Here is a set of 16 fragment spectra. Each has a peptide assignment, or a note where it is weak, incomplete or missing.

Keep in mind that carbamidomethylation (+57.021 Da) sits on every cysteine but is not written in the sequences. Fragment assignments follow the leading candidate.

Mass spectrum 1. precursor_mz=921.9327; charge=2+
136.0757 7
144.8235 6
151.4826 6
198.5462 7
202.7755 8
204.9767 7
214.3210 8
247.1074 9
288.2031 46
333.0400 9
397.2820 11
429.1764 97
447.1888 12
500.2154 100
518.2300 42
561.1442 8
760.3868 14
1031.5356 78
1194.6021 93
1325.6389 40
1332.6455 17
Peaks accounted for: 288.2031 (y2), 760.3868 (y6), 1031.5356 (y9), 1194.6021 (y10), 1325.6389 (y11), 447.1888 (b4), 518.2300 (b5), 429.1764 (b4-H2O), 500.2154 (b5-H2O), 136.0757 (imm. Y)
ID: (pyro)-QAYTAMYGTLLEDDLR [90%]
Formula: C81H123N19O28S; Calculated monoisotopic mass: 1841.8506 Da; Cleavages seen: 6 of 15; From protein: Annexin (LOC113504468, A0A7E5WPC2); Residues the ladder does not order: Q1-T4, G8-L10, L11-D14, L15-R16

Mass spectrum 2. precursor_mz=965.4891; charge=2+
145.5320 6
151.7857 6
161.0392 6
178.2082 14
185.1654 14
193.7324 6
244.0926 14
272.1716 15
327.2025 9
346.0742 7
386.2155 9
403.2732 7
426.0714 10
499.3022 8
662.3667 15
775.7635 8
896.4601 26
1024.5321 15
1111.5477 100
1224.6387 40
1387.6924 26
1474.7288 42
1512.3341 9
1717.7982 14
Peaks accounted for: 272.1716 (y2), 386.2155 (y3), 499.3022 (y4), 662.3667 (y5), 896.4601 (y7), 1024.5321 (y8), 1111.5477 (y9), 1224.6387 (y10), 1387.6924 (y11), 1474.7288 (y12), 1717.7982 (y14), 327.2025 (b3), 185.1654 (a2), 244.0926 (int NE)
ID: IVNESYLSQYAYLNPR [99%]
Formula: C88H132N22O27; Calculated monoisotopic mass: 1928.9632 Da; Cleavages seen: 12 of 15; Residues the ladder does not order: I1-V2, Y10-A11, P15-R16

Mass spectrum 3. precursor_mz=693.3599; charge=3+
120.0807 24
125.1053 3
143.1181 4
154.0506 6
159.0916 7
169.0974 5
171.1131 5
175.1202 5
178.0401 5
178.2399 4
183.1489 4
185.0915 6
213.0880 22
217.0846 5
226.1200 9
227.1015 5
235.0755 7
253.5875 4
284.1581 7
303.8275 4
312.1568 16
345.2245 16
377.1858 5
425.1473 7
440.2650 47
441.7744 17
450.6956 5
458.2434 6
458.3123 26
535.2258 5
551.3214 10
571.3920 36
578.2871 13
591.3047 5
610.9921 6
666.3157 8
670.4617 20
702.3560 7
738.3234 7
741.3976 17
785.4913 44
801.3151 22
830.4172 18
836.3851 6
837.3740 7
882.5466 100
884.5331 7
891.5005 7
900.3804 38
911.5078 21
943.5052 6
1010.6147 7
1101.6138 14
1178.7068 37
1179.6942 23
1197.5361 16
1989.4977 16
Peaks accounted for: 175.1202 (y1), 345.2245 (y3), 458.3123 (y4), 571.3920 (y5), 670.4617 (y6), 785.4913 (y7), 882.5466 (y8), 441.7744 (y8++), 1010.6147 (y10), 1178.7068 (y12), 235.0755 (b2), 801.3151 (b6), 900.3804 (b7), 450.6956 (b7++), 836.3851 (b7-CH4SO), 143.1181 (int LG-CO), 169.0974 (int PA), 171.1131 (int LG), 185.0915 (int PD-CO), 213.0880 (int PD), 226.1200 (int PAG), 312.1568 (int PDV), 159.0916 (imm. W)
ID: SM(ox)WWGHVPAGAPDVILGIR [99%]
Formula: C96H144N26O24S; Calculated monoisotopic mass: 2077.0568 Da; Cleavages seen: 11 of 18; From protein: Aspartate aminotransferase (LOC113493187, A0A7E5VEX4); Residues the ladder does not order: S1-M2, W3-H6, P8-A9, G10-A11, G17-I18

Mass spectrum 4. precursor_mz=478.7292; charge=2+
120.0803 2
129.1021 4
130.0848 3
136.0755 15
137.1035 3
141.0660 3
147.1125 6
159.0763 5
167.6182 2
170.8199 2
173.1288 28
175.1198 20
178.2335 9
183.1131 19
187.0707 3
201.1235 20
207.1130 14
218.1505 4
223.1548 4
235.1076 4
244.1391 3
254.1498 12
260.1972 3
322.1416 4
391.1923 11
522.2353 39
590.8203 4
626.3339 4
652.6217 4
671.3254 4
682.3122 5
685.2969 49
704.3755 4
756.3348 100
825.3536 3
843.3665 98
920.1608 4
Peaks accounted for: 175.1198 (y1), 391.1923 (y3), 522.2353 (y4), 685.2969 (y5), 756.3348 (y6), 843.3665 (y7), 201.1235 (b2), 825.3536 (y7-H2O), 183.1131 (b2-H2O), 254.1498 (b3-H2O), 173.1288 (a2), 141.0660 (int SA-H2O), 159.0763 (int SA), 207.1130 (int AY-CO), 235.1076 (int AY), 322.1416 (int SAY), 136.0755 (imm. Y)
ID: LSAYMSER [99%]
Formula: C40H65N11O14S; Calculated monoisotopic mass: 955.4433 Da; Cleavages seen: 6 of 7; From protein: Serine/threonine-protein kinase PRP4 homolog (LOC113508107, A0A7E5X158); Residues the ladder does not order: S6-E7

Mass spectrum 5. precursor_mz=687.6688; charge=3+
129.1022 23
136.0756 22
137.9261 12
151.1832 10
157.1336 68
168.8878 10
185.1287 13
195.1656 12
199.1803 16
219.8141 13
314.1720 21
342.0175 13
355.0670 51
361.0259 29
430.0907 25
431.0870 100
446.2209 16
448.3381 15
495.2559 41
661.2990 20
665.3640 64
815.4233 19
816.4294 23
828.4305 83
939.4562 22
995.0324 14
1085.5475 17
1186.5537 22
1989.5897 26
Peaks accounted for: 495.2559 (y4), 665.3640 (y6), 828.4305 (y7), 1085.5475 (y9), 1186.5537 (y10), 661.2990 (b5), 129.1022 (y1-H2O), 939.4562 (y8-NH3), 136.0756 (imm. Y)
ID: KEM(ox)QQLTTEQYGINSFK [90%]
Formula: C89H141N23O31S; Calculated monoisotopic mass: 2059.9885 Da; Cleavages seen: 6 of 16; From protein: dihydropyrimidinase (LOC113497922, A0A7E5VYW0); Residues the ladder does not order: K1-Q5, L6-T7, E9-Q10, G12-I13, N14-K17

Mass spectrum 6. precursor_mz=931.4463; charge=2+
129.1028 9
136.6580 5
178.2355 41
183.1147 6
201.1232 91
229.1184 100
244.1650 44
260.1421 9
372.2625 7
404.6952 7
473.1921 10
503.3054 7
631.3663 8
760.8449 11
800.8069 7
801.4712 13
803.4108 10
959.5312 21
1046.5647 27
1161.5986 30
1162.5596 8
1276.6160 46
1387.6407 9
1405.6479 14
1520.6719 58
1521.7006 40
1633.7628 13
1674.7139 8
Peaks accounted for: 244.1650 (y2), 372.2625 (y3), 503.3054 (y4), 631.3663 (y5), 801.4712 (y7), 959.5312 (y9), 1046.5647 (y10), 1161.5986 (y11), 1276.6160 (y12), 1405.6479 (y13), 1520.6719 (y14), 760.8449 (y14++), 1633.7628 (y15), 229.1184 (b2), 129.1028 (y1-H2O), 1387.6407 (y13-H2O), 201.1232 (a2), 260.1421 (int MK)
ID: DIIDEDDSSAGLQMKPK [90%]; DIIDEDDSSGALQMKPK [5%]
The fragments do not clearly separate these candidates.
Formula: C77H128N20O31S; Calculated monoisotopic mass: 1860.8775 Da; Cleavages seen: 12 of 16; From protein: Chromodomain-helicase-DNA-binding protein Mi-2 homolog isoform X1 (LOC113504594, A0A7E5WPT3); Residues the ladder does not order: D1-I2, S9-A10, G11-L12, P16-K17

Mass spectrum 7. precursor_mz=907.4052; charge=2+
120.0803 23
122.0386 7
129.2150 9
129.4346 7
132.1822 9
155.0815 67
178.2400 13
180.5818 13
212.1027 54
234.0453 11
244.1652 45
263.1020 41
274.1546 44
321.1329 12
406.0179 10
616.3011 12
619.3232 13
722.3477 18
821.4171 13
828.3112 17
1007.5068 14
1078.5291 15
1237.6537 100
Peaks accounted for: 244.1652 (y2), 722.3477 (y5), 821.4171 (y6), 1078.5291 (y8), 263.1020 (b2), 120.0803 (imm. F)
ID: FDETDQAWVWEYPK [90%]
Formula: C86H112N18O26; Calculated monoisotopic mass: 1812.7995 Da; Cleavages seen: 5 of 13; Residues the ladder does not order: F1-D2, E3-Q6, A7-W8, W10-Y12, P13-K14

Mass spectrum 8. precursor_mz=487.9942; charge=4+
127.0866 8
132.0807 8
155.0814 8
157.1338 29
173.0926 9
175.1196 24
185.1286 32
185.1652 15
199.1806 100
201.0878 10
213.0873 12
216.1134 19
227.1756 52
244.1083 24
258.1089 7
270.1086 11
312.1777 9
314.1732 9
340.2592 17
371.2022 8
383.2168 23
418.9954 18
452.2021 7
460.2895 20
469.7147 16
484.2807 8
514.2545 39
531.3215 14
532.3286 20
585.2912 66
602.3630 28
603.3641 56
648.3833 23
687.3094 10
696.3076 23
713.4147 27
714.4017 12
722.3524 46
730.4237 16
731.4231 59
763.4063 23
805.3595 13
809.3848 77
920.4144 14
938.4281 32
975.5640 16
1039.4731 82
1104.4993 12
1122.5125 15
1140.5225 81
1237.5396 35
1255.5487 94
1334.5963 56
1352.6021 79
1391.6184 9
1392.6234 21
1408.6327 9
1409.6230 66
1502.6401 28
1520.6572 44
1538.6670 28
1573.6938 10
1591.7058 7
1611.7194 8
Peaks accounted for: 175.1196 (y1), 312.1777 (y2), 383.2168 (y3), 514.2545 (y4), 585.2912 (y5), 722.3524 (y6), 809.3848 (y7), 938.4281 (y8), 469.7147 (y8++), 1039.4731 (y9), 1140.5225 (y10), 1255.5487 (y11), 1352.6021 (y12), 1409.6230 (y13), 1538.6670 (y14), 805.3595 (y15++), 227.1756 (b2), 340.2592 (b3), 920.4144 (y8-H2O), 1122.5125 (y10-H2O), 1237.5396 (y11-H2O), 1334.5963 (y12-H2O), 1391.6184 (y13-H2O), 696.3076 (y13-H2O++), 1520.6572 (y14-H2O), 1591.7058 (y15-H2O), 199.1806 (a2), 127.0866 (int GP-CO), 155.0814 (int GP), 157.1338 (int LA-CO), 173.0926 (int AE-CO), 185.1286 (int LA), 201.0878 (int AE), 213.0873 (int PD), 258.1089 (int AEG), 270.1086 (int GPD), 314.1732 (int LAE)
ID: LILAEGPDTTESHAMAHR [99%]
Formula: C82H133N25O28S; Calculated monoisotopic mass: 1947.9473 Da; Cleavages seen: 16 of 17; From protein: Translation initiation factor eIF2B subunit beta (LOC113492244, A0A7E5VAX0); Residues the ladder does not order: none

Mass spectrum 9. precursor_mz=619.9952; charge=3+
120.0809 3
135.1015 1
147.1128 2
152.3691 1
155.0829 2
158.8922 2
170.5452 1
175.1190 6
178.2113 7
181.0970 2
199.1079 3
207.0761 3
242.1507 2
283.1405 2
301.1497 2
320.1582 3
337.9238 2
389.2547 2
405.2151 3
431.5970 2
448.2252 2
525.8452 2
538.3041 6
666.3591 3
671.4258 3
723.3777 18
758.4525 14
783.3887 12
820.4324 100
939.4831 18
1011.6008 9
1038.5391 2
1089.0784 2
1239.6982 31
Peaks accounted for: 175.1190 (y1), 538.3041 (y4), 666.3591 (y5), 723.3777 (y6), 820.4324 (y7), 783.3887 (b8), 939.4831 (b10), 1038.5391 (b11), 155.0829 (int PG), 283.1405 (int PGQ)
ID: LPGTGLEDVGVPGQSYLR [90%]
Formula: C82H132N22O27; Calculated monoisotopic mass: 1856.9632 Da; Cleavages seen: 7 of 17; From protein: Negative elongation factor B (LOC113504393, A0A7E5WP48); Residues the ladder does not order: L1-D8, V9-G10, S15-L17

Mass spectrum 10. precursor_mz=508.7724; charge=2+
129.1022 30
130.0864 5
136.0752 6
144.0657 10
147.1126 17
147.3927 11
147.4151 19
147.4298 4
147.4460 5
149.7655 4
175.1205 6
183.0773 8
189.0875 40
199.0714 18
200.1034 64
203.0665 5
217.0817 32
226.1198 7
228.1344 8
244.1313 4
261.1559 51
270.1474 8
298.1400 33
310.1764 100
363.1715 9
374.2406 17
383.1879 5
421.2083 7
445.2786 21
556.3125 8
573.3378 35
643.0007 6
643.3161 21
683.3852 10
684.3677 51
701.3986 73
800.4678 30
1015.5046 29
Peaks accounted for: 147.1126 (y1), 261.1559 (y2), 374.2406 (y3), 445.2786 (y4), 573.3378 (y5), 701.3986 (y6), 800.4678 (y7), 217.0817 (b2), 643.3161 (b6), 129.1022 (y1-H2O), 130.0864 (y1-NH3), 244.1313 (y2-NH3), 556.3125 (y5-NH3), 684.3677 (y6-NH3), 199.0714 (b2-H2O), 298.1400 (b3-H2O), 189.0875 (a2), 200.1034 (int QA), 228.1344 (int VQ)
ID: DTVQQAINK [99%]
Formula: C42H73N13O16; Calculated monoisotopic mass: 1015.5298 Da; Cleavages seen: 7 of 8; Residues the ladder does not order: D1-T2

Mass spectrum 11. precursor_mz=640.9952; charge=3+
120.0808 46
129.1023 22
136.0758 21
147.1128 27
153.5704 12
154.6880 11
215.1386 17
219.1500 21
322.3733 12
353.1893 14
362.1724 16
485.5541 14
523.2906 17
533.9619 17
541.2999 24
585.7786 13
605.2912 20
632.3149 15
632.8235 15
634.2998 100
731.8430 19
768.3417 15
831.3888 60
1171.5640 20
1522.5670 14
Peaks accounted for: 147.1128 (y1), 605.2912 (y5), 768.3417 (y6), 585.7786 (y10++), 634.2998 (y11++), 541.2999 (b6), 129.1023 (y1-H2O), 523.2906 (b6-H2O), 120.0808 (imm. F), 136.0758 (imm. Y)
ID: EAGVLAIPPSAFYSEQNK [90%]
Formula: C87H133N21O28; Calculated monoisotopic mass: 1919.9629 Da; Cleavages seen: 6 of 17; From protein: Kynurenine--oxoglutarate transaminase 3 isoform X1 (LOC113494548, A0A7E5VKD2); Residues the ladder does not order: E1-A6, P9-F12, S14-N17

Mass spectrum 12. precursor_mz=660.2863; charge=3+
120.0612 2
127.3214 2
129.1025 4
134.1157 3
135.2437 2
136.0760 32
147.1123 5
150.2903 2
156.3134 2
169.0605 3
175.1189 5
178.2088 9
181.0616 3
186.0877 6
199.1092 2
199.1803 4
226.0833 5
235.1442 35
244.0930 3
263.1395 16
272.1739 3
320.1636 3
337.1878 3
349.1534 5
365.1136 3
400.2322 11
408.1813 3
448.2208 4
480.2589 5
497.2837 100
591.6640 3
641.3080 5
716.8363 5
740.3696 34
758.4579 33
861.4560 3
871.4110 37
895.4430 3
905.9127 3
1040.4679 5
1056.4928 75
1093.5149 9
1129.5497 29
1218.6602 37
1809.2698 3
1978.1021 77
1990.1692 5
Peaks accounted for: 147.1123 (y1), 895.4430 (y7), 448.2208 (y7++), 1129.5497 (y9), 716.8363 (y12++), 244.0930 (b2), 129.1025 (y1-H2O), 226.0833 (b2-H2O)
ID: ENSDTDSTPHNFENMLK [90%]
Formula: C81H123N23O33S; Calculated monoisotopic mass: 1977.8374 Da; Cleavages seen: 5 of 16; From protein: Origin recognition complex subunit 5 (LOC113494459, A0A7E5VJY3); Residues the ladder does not order: E1-N2, S3-T5, D6-T8, P9-H10, N11-L16

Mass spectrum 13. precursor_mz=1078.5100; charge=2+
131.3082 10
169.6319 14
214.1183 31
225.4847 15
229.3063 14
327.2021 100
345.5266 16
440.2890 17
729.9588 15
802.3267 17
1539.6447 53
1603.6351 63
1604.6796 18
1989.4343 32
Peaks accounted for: 1603.6351 (y15), 802.3267 (y15++), 214.1183 (b2), 327.2021 (b3), 440.2890 (b4), 1539.6447 (y15-CH4SO)
ID: NVLLLPMGAGDDM(ox)AHSQNEK [35%]; NVLLLPM(ox)GAGDDMAHSQNEK [20%]
Too few site-determining ions to place the modification firmly.

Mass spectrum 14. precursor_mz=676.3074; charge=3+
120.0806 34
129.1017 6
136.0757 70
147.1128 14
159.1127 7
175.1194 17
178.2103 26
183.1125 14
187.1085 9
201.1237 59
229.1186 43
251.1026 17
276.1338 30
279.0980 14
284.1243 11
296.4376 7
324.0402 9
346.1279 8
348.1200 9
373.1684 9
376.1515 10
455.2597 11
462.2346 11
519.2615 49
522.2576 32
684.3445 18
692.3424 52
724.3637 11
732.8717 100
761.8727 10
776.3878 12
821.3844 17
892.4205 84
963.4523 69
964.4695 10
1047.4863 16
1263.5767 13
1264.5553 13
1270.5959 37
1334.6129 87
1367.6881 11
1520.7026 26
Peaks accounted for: 147.1128 (y1), 462.2346 (y4), 519.2615 (y5), 1047.4863 (y9), 1263.5767 (y11), 1334.6129 (y12), 1520.7026 (y14), 229.1186 (b2), 129.1017 (y1-H2O), 455.2597 (y5-CH4SO), 201.1237 (a2), 136.0757 (imm. Y)
ID: LDYDSVADTYEHVGPAM(ox)K [90%]
Formula: C88H131N21O32S; Calculated monoisotopic mass: 2025.8990 Da; Cleavages seen: 8 of 17; Residues the ladder does not order: L1-D2, Y3-D4, S5-V6, D8-T9, Y10-V13, P15-M17

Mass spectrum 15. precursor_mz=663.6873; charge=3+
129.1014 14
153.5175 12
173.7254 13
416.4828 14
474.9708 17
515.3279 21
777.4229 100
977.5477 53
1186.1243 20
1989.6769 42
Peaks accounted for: 515.3279 (y4), 777.4229 (y6), 977.5477 (y8)
ID: LLQSIAEPCSLDFLNLR [60%]

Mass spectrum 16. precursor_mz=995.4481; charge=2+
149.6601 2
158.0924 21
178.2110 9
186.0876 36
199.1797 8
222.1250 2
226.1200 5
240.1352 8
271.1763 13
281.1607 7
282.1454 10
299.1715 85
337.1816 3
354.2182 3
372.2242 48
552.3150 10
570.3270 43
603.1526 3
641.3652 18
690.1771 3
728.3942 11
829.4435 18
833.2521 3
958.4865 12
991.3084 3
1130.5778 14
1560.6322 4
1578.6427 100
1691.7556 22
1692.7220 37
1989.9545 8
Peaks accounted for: 1691.7556 (y13), 186.0876 (b2), 299.1715 (b3), 281.1607 (b3-H2O), 282.1454 (b3-NH3), 158.0924 (a2), 271.1763 (a3)
ID: GQICAARYTSDENWYR [60%]

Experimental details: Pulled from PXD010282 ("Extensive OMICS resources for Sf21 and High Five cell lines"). The study covers Spodoptera frugiperda and Trichoplusia ni. Proteogenomic resource study building genome assemblies and gene predictions for the insect cell lines Sf21 (Spodoptera frugiperda) and High Five (Trichoplusia ni). Deep proteomes of each cell line were acquired to validate predicted genes; there is no experimental treatment. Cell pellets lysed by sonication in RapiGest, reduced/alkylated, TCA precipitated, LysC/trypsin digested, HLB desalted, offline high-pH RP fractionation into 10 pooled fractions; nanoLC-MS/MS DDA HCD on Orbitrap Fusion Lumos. Protease for the digest: trypsin. Where isotope peaks gave a fragment's charge, it was converted to its singly charged m/z.